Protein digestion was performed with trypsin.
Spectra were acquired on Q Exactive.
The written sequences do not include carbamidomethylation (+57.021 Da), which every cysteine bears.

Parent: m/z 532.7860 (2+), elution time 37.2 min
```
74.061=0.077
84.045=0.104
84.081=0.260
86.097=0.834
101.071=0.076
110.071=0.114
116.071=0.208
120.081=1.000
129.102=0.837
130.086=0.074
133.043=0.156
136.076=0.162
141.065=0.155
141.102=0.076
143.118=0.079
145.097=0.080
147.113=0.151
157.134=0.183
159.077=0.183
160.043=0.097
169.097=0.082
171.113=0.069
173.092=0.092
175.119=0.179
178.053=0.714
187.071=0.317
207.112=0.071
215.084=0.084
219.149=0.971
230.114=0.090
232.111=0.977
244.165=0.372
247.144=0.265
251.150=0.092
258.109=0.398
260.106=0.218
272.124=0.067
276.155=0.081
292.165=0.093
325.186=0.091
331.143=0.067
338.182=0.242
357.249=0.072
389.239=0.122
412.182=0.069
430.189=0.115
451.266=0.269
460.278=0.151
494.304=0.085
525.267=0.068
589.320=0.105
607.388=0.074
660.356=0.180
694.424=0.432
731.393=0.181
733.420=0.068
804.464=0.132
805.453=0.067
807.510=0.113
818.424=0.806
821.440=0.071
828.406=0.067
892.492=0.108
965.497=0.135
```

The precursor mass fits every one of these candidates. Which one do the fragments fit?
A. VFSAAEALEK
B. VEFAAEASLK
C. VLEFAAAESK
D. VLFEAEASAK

A, VFSAAEALEK.

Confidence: 0.99
Explained peaks: imm(E-18) 84.045, imm(K-17) 84.081, imm(L/I) 86.097, imm(F) 120.081, y1-18 129.102, y1-17 130.086, y1 147.113, a2 219.149, internal SAA 230.114, b2 247.144, internal AAE 272.124, y2 276.155, y3 389.239, y4 460.278, y5 589.320, y6 660.356, y7 731.393, y8 818.424, y9 965.497
Probable second peptide in the scan: ADAISIHLPK (2+), giving b2 187.071, y2 244.165, b3 258.109, y3 357.249, y5 607.388, y6 694.424, y7 807.510